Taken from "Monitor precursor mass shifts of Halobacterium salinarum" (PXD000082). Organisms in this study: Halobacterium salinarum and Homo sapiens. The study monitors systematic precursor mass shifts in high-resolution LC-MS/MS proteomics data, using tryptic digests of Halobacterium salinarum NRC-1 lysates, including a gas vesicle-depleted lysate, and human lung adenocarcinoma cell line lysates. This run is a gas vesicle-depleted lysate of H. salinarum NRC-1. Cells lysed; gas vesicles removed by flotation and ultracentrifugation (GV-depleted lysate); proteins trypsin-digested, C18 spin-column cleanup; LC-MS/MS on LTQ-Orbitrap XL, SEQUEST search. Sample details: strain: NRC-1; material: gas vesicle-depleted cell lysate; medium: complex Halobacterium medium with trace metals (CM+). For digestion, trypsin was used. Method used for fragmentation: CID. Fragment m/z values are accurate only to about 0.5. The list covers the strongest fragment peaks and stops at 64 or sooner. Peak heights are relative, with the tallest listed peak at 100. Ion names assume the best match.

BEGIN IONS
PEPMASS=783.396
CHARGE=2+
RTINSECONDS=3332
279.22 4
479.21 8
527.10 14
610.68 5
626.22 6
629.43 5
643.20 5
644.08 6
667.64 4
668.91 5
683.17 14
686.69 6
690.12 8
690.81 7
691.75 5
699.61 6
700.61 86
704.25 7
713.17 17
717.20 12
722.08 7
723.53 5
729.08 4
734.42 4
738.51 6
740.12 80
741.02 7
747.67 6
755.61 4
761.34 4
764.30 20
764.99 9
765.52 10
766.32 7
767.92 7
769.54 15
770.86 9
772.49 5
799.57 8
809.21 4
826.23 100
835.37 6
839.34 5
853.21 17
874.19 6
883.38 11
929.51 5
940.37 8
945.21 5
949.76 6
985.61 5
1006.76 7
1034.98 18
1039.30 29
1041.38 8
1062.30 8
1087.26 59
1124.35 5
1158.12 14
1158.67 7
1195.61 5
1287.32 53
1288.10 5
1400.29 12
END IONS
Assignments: 479.21: y4, 527.10: b5, 626.22: y5, 683.17: y6, 713.17: b7, 722.08: y7-H2O, 740.12: y7, 741.02: y7 iso1, 809.21: b8-NH3, 826.23: b8, 835.37: y8-H2O, 853.21: y8, 883.38: b9, 940.37: b10, 1039.30: y10, 1087.26: b11, 1287.32: b13, 1400.29: b14
Candidate peptides:
- IQEGVDALGGFAEIF - very strong, 99%
Modifications: none; Formula: C72H108N16O23; Matched intensity: 53%; Protein match: Methylmalonyl-CoA decarboxylase, subunit alpha (mmdA, Q9HPQ0); Taxon: Halobacterium salinarum; Neutral mass: 1564.777 Da; Termini: one end was not made by the enzyme; Stretches of unproven order: I1-V5, D6-A7, A12-E13